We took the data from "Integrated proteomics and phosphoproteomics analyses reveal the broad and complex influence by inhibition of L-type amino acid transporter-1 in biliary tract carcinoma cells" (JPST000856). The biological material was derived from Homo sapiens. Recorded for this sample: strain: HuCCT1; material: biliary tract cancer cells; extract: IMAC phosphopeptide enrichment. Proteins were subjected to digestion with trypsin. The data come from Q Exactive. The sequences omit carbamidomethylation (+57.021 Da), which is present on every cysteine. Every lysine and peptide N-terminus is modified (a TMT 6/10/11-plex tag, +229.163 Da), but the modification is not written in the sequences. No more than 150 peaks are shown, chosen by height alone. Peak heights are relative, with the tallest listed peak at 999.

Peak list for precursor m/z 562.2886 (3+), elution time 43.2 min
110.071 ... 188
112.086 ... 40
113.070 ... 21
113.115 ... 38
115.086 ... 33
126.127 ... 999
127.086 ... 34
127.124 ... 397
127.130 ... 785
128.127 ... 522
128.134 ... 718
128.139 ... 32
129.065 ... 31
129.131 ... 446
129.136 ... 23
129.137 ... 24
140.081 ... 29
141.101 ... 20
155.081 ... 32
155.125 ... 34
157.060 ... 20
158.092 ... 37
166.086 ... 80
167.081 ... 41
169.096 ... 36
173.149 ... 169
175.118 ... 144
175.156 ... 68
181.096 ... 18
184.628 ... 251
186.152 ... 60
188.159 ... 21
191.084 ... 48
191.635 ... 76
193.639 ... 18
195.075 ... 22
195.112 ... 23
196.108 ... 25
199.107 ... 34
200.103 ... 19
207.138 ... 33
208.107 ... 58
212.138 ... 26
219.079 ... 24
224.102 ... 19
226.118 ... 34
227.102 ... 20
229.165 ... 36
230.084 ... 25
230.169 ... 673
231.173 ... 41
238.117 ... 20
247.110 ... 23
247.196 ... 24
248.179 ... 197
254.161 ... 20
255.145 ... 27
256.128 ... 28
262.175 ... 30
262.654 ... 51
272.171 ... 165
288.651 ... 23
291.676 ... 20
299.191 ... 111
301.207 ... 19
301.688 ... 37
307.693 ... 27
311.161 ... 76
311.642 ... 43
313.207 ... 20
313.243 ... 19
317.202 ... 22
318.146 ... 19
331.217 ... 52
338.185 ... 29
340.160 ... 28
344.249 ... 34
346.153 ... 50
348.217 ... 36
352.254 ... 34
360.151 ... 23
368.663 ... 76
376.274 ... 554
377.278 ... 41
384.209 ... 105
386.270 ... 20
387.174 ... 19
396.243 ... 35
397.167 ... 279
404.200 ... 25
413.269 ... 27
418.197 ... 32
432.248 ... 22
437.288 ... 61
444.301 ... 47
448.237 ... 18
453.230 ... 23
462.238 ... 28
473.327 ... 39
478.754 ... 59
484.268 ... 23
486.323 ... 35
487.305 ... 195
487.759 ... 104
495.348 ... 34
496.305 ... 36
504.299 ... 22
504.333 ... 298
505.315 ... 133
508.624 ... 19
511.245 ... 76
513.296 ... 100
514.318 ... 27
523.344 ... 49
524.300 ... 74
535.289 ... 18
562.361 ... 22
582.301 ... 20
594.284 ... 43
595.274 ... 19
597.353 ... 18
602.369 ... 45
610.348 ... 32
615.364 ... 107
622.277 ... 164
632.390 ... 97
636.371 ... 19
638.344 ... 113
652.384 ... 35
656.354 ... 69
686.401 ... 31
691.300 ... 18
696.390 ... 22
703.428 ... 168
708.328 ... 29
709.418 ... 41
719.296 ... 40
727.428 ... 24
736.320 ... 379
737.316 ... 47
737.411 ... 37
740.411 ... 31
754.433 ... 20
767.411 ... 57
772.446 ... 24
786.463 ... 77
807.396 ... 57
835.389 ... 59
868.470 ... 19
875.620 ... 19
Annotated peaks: y1+ at 376.274; y2+ at 504.333; y3+ at 632.390; y4+ at 703.428; b1+ at 397.167; b3+ at 622.277; b4+ at 736.320; b5+ at 835.389; y2-H2O+ at 486.323; y2-NH3+ at 487.305; y3-NH3+ at 615.364; y4-NH3+ at 686.401; y5-CH4SO+ at 786.463; b2-H3PO4+ at 396.243; b3-H3PO4+ at 524.300; b4-H3PO4+ at 638.344; b4-NH3+ at 719.296; b5-H3PO4+ at 737.411; a3+ at 594.284; a4+ at 708.328; a5+ at 807.396; internal-VM(+15.99)A at 318.146; internal-PQN at 340.160; whole tag at 230.169; reporter at 126.127; reporter at 127.124; reporter at 127.130; reporter at 128.127; reporter at 128.134; reporter at 128.139; reporter at 129.131; reporter at 129.136; reporter at 129.137; whole tag isotope at 231.173; y1+ isotope at 377.278
Possible sequences:
* S(+79.97)PQNVM(+15.99)AQQK (prob. 0.99)
Calculated mass: 1683.8421 Da
Error: +1.1 ppm
Bonds covered: 8 of 9
From protein: UPF0606 protein KIAA1549L (KIAA1549L, Q6ZVL6)
Location: 1310-1319
Taxon: Homo sapiens
Order not shown by the fragments: P2-Q3